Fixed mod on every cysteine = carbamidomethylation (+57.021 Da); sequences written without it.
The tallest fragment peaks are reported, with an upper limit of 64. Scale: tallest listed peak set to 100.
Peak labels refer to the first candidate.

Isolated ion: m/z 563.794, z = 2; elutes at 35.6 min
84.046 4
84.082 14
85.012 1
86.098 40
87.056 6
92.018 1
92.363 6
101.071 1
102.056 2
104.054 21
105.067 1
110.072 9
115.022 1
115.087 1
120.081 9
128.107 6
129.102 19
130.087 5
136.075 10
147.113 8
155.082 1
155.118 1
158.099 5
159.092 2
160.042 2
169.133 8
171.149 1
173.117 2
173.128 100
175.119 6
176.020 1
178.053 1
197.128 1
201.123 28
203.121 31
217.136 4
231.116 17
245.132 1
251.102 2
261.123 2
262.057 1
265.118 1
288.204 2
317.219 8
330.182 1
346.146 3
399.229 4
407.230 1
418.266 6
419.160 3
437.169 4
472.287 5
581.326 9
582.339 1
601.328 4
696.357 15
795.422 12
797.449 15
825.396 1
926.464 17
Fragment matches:
m/z 84.08: imm(K-NH3)
m/z 86.10: imm(L/I)
m/z 104.05: imm(M)
m/z 129.10: y1-H2O
m/z 130.09: y1-NH3
m/z 136.08: imm(Y)
m/z 147.11: y1
m/z 173.13: a2
m/z 201.12: b2
m/z 203.12: int MV-CO
m/z 217.14: int IM-CO
m/z 231.12: int MV
m/z 245.13: int IM
m/z 265.12: int YT
m/z 317.22: y3
m/z 346.15: int MVD
m/z 418.27: y4
m/z 437.17: int DYTG
m/z 581.33: y5
m/z 696.36: y6
m/z 795.42: y7
m/z 926.46: y8
First choice: SIMVDYTGIK
Probability: 0.99
Modified residues: none | Chemical formula: C50H83N11O16S | Share of listed intensity explained: 75% | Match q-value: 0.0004 | Protein match: Nucleolin (ncl, A0A1S3MQ74) | Position in protein: 387-396 | Protein's organism: Salmo salar

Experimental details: The sample comes from Salmo salar. Skin mucus soluble protein (20 µg in PBS, pH 8 with ammonium bicarbonate) digested with trypsin overnight; nanoLC (Ultimate 3000) coupled to Q Exactive LC-MS/MS; MaxQuant label-free (MaxLFQ) quantification against salmon proteome. Experimental condition: material: skin mucus; time: 7 weeks of feeding. The digest was prepared with trypsin. Precursors were fragmented using HCD; instrument: Q Exactive.